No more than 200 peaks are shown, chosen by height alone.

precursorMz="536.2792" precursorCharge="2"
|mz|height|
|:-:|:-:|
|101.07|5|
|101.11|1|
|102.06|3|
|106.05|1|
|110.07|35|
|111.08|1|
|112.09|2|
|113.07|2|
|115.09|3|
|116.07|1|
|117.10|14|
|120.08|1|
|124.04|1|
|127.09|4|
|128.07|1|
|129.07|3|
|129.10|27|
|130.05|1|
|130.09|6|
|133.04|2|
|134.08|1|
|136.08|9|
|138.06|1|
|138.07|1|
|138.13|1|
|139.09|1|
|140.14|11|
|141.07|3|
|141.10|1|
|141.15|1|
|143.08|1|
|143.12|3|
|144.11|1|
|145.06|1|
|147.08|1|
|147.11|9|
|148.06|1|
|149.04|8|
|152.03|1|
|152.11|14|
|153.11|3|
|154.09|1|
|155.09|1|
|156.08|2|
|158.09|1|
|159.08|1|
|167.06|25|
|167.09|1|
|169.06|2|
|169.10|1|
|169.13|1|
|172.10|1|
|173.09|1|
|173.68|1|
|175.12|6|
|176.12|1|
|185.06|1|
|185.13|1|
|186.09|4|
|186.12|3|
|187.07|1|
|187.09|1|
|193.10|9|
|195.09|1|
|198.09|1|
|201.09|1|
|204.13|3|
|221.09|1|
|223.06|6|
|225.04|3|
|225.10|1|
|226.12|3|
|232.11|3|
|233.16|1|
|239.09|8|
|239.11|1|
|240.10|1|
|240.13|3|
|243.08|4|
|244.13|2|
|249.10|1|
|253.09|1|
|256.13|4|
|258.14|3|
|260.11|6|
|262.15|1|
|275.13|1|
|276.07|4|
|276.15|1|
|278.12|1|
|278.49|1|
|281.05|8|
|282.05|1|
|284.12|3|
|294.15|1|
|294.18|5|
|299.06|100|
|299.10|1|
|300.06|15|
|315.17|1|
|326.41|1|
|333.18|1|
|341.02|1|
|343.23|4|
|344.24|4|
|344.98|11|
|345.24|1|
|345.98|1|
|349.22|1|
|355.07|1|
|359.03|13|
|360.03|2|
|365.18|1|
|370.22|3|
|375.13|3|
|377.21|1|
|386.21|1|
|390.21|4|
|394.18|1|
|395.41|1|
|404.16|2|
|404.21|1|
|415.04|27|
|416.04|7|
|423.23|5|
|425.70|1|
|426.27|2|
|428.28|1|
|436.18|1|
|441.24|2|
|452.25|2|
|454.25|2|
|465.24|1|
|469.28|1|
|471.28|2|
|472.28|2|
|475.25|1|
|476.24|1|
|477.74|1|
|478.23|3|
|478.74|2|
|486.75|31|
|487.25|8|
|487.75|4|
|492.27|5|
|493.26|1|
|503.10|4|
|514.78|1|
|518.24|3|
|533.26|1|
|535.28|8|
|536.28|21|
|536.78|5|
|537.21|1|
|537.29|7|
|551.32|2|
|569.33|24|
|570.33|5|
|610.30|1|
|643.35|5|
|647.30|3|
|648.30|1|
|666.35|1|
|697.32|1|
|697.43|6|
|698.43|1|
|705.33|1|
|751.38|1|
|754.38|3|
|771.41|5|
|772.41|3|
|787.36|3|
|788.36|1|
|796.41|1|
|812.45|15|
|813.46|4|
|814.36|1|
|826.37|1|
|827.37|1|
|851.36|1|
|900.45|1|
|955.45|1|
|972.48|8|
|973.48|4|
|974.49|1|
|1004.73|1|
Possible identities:
  VC[Carbamidomethyl]DKPK[Crotonyl]EK | confident
Calculated monoisotopic mass: 1070.5430 Da | Backbone bonds with an ion: 7 of 7 | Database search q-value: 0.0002 | Protein: Ribosomal large subunit pseudouridine synthase D (rluD, P33643) | Taxon: Escherichia coli | Order not shown by the fragments: none
Fragment ions:
486.75  y7^2
129.10  y1-18
569.33  y4
812.45  y6
147.11  y1
972.48  y7
487.25  y7^2 13C
697.43  y5
130.09  y1-17
260.11  b2
570.33  y4 13C
813.46  y6 13C
973.48  y7 13C
487.75  y7^2 13C2
102.06  immonium E
478.23  y7-17^2
258.14  y2-18
232.11  a2
375.13  b3
472.28  y3
551.32  y4-18
478.74  y7-17^2 13C
133.04  immonium C(cam)
404.16  int(C[Carbamidomethyl]DK)
698.43  y5 13C
276.15  y2
955.45  y7-17
477.74  y7-18^2
349.22  y5^2
796.41  b6
101.11  immonium K

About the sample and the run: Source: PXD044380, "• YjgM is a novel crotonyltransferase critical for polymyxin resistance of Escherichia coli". The material is from Escherichia coli. Whole-cell protein digested with trypsin; crotonyl-lysine peptides enriched with anti-crotonyl resin; nanoLC on a 15 cm C18 column with a 40 min gradient; NSI Q Exactive Plus MS/MS. Sample conditions: material: whole-cell protein; genotype: wild type; extract: crotonyl-lysine peptide enrichment. Proteins were proteolysed with trypsin. Fragmentation | HCD.